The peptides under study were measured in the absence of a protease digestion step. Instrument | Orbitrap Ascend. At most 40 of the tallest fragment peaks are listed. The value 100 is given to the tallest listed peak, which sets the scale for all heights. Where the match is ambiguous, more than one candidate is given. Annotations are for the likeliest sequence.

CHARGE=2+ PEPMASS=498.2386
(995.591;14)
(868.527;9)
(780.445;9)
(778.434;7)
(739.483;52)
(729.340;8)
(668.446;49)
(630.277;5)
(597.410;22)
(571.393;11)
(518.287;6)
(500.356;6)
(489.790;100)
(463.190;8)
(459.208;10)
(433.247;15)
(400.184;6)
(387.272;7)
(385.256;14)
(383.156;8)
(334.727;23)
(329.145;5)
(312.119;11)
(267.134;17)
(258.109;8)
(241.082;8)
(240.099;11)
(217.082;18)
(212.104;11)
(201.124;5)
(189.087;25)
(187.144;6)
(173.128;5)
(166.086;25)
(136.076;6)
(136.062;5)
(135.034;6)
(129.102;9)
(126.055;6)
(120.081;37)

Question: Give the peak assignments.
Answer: 166.09 = y1, 267.13 = y2, 217.08 = b2, 459.21 = b4, 630.28 = b6, 729.34 = b7, 189.09 = a2, 400.18 = int. EGNV, 120.08 = Imm-F

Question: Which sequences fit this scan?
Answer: SEIEGNVTF (99%)

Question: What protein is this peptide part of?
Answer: Protein AHNAK2 (AHNAK2, Q8IVF2), residues 4650 to 4658.